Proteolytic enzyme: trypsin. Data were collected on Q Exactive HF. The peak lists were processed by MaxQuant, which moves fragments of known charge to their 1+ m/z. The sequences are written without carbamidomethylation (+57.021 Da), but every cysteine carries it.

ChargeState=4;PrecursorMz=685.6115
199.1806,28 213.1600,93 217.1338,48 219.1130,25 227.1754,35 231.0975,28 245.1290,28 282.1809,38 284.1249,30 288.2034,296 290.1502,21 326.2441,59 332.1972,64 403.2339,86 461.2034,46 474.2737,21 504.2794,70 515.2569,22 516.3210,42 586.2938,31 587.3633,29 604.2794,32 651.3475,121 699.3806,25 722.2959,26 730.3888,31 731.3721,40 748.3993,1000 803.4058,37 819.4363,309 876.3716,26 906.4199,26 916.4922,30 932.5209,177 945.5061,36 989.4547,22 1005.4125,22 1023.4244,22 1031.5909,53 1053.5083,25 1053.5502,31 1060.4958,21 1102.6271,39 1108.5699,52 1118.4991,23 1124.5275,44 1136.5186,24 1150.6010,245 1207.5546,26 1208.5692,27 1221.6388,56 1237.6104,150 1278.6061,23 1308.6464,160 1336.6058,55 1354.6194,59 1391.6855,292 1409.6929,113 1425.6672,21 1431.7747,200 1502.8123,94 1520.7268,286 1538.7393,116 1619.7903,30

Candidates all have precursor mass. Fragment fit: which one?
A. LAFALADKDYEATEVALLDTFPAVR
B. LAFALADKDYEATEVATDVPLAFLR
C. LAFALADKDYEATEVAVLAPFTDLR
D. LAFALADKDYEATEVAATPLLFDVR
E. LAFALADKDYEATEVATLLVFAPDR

C - LAFALADKDYEATEVAVLAPFTDLR.

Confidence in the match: 99%
Annotated peaks: 213.1600 = VL internal; 217.1338 = PF-CO internal; 219.1130 = AF internal; 231.0975 = TE internal; 245.1290 = PF internal; 282.1809 = LAP internal; 288.2034 = y(2); 290.1502 = AFA internal; 332.1972 = b(3); 403.2339 = b(4); 461.2034 = PFTD internal; 504.2794 = y(4); 516.3210 = b(5); 651.3475 = y(5); 730.3888 = y(6)-H2O; 731.3721 = y(6)-NH3; 748.3993 = y(6); 819.4363 = y(7); 932.5209 = y(8); 945.5061 = b(9); 1031.5909 = y(9); 1102.6271 = y(10); 1108.5699 = b(10); 1237.6104 = b(11); 1308.6464 = b(12); 1391.6855 = b(13)-H2O; 1409.6929 = b(13); 1431.7747 = y(13); 1502.8123 = y(14); 1520.7268 = b(14)-H2O; 1538.7393 = b(14); 1619.7903 = b(15)-H2O